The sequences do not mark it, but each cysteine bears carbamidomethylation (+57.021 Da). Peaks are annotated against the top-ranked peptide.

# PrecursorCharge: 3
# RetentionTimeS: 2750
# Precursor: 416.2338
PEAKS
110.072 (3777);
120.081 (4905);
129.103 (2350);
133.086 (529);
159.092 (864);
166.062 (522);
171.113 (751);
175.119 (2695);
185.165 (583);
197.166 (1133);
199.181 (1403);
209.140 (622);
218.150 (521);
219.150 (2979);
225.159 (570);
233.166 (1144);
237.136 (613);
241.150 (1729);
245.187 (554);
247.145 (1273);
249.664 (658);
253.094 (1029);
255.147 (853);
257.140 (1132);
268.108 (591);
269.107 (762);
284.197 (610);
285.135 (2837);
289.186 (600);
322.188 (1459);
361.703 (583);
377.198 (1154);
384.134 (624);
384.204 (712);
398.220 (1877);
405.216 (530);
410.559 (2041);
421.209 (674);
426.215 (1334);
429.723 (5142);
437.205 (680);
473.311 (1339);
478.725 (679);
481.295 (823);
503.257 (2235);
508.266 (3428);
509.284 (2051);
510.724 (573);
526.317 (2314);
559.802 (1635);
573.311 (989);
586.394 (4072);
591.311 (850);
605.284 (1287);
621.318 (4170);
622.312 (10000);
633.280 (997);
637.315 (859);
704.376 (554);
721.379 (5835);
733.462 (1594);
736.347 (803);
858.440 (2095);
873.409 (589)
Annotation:
110.072  imm H
120.081  imm F
159.092  imm W
175.119  y1
209.140  int HV-CO
225.159  b2-NH3
237.136  int HV
255.147  b4-NH3²⁺
257.140  int FH-CO
285.135  int FH
322.188  y2
361.703  b6-NH3²⁺
384.204  int FHV
398.220  int IFH
410.559  precursor-NH3³⁺
421.209  y6-NH3²⁺
429.723  y6²⁺
503.257  y7²⁺
508.266  y3
509.284  b4-NH3
526.317  b4
559.802  y8²⁺
605.284  y4-NH3
622.312  y4
721.379  y5
858.440  y6
Putative IDs: {"KIFHVNWFR": 0.99}
Formula: C62H87N17O11
Calculated monoisotopic mass: 1245.6771 Da
Share of listed intensity explained: 59%
Cleavages seen: 8 of 8
From protein: Phosphoenolpyruvate carboxykinase, cytosolic [GTP] (PCK1, P35558)
Taxon: Homo sapiens
Residues the ladder does not order: none
Looks chimeric with: IIM[Oxidation]HDPFAMR, 3+, precursor 416.21. Ions: y3 377.198, y5 621.318, y6 736.347, y7 873.409

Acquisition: Origin (species): Homo sapiens. Fragmentation was carried out by HCD.